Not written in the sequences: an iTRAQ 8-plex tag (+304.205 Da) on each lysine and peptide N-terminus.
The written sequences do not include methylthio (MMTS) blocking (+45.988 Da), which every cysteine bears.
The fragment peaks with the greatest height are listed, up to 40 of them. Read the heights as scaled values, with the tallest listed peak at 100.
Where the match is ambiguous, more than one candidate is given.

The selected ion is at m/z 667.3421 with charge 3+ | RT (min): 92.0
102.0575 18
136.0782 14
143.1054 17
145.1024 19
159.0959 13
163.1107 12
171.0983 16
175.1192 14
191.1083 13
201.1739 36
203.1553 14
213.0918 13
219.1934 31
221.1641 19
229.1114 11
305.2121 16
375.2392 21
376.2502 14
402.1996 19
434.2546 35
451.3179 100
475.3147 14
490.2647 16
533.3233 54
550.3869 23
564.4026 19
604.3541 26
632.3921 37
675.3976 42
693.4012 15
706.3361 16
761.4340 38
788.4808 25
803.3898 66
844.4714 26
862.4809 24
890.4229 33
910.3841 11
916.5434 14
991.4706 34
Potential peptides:
1. EVVETFTSPTDDLSR, 99%
PTMs: only the fixed ones; Elemental formula: C79[13C]7H138N21[15N]O32; Precursor error: -0.4 ppm; Explained intensity: 45%; Bonds covered: 12 of 14; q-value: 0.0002; Residues the ladder does not order: T10-D11, L13-S14
What each peak is: 175.1192 is y1, 305.2121 is cleaved tag, 375.2392 is y3, 402.1996 is y7^2+, 434.2546 is b1, 490.2647 is y4, 533.3233 is b2, 632.3921 is b3, 706.3361 is y6, 761.4340 is b4, 803.3898 is y7, 844.4714 is b5-H2O, 862.4809 is b5, 890.4229 is y8, 991.4706 is y9

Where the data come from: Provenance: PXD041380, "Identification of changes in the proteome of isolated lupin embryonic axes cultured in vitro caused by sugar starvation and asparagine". Species in the dataset: Lupinus albus and Lupinus mutabilis. The sample: material: embryonic axes; time: 96 h in vitro culture; medium: Heller medium. Digestion enzyme: trypsin. MS/MS acquired on Q Exactive.